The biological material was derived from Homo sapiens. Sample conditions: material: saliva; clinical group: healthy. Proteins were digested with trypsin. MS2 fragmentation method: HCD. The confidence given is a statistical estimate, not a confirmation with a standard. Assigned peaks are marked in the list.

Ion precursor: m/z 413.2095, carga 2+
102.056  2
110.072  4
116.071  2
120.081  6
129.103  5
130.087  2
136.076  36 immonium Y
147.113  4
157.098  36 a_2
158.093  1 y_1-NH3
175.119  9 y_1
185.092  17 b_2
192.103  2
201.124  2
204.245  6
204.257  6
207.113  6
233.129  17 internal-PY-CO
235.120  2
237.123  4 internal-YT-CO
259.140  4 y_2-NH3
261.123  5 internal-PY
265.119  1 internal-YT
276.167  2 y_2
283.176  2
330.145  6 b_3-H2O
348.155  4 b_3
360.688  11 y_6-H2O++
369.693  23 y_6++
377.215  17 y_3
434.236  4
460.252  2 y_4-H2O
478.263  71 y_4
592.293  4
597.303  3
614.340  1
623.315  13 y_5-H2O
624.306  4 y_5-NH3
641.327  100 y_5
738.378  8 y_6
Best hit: SPYTTTR
ID confidence: 0.99
PTMs: none | Molecular formula: C35H56N10O13 | Mass error: +2.0 ppm | Backbone bonds with an ion: 6 of 6 | Source protein: Uncharacterized protein C6orf132 (C6orf132, Q5T0Z8) | Residues: 1151-1157 | Taxon: Homo sapiens | Order taken from the database: none